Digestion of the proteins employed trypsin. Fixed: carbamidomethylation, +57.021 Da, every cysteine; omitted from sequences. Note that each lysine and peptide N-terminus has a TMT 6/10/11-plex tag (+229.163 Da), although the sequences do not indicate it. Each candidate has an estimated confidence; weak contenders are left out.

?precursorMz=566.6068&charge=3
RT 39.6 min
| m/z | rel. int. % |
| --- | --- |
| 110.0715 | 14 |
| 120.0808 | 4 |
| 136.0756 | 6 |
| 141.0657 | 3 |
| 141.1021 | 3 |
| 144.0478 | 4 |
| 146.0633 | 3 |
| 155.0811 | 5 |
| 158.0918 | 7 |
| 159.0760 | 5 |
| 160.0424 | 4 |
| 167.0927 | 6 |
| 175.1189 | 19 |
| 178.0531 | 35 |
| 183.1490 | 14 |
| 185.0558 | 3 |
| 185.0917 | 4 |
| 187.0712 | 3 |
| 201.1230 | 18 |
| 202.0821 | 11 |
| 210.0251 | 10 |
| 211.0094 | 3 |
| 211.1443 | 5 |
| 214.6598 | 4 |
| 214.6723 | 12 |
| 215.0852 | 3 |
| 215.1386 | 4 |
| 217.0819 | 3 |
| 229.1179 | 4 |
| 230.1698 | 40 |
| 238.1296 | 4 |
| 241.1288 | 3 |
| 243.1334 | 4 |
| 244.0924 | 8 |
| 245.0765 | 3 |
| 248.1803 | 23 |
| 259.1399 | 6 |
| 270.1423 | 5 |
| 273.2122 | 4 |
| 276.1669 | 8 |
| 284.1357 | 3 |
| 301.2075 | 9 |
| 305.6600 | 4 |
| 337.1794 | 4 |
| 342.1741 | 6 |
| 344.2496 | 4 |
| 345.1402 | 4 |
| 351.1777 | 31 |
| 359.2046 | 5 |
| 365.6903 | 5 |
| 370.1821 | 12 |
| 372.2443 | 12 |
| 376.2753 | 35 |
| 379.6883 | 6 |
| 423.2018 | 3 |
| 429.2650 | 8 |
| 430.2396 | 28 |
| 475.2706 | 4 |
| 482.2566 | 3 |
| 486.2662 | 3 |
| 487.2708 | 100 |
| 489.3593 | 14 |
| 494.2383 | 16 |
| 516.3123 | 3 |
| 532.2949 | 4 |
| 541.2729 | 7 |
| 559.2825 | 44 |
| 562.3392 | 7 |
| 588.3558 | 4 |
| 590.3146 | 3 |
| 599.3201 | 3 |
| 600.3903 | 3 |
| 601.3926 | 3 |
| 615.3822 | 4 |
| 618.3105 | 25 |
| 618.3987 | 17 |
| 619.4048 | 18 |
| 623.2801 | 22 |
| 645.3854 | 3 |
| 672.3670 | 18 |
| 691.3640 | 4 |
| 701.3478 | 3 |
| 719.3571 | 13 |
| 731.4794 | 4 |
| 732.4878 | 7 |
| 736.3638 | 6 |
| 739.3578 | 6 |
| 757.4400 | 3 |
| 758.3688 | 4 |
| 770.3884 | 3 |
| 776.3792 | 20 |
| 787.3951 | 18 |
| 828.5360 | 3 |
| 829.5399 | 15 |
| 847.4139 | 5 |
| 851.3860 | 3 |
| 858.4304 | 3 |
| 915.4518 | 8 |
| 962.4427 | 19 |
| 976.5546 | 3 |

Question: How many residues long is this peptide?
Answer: Residues: 14.

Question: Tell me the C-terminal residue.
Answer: R = arginine.

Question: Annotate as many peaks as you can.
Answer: {"175.1189": "y_1", "276.1669": "y_2", "423.2018": "y_3", "494.2383": "y_4", "623.2801": "y_5", "736.3638": "y_6", "851.3860": "y_7", "301.2075": "b_1", "372.2443": "b_2", "487.2708": "b_3", "618.3105": "b_4", "719.3571": "b_5", "776.3792": "b_6", "847.4139": "b_7", "962.4427": "b_8", "158.0918": "y_1-NH3", "259.1399": "y_2-NH3", "359.2046": "y_3-CH4SO", "430.2396": "y_4-CH4SO", "559.2825": "y_5-CH4SO", "672.3670": "y_6-CH4SO", "787.3951": "y_7-CH4SO", "858.4304": "y_8-CH4SO", "915.4518": "y_9-CH4SO", "701.3478": "b_5-H2O", "758.3688": "b_6-H2O", "273.2122": "a_1", "344.2496": "a_2", "590.3146": "a_4", "691.3640": "a_5", "244.0924": "internal-GAD", "345.1402": "internal-TGAD", "230.1698": "tag ion"}

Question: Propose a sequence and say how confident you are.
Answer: AADMTGADIEAM(ox)TR (confidence 99%)

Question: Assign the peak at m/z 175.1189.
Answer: The ion at m/z 175.1189 is y_1, corresponding to the last residue (R), charge 1+.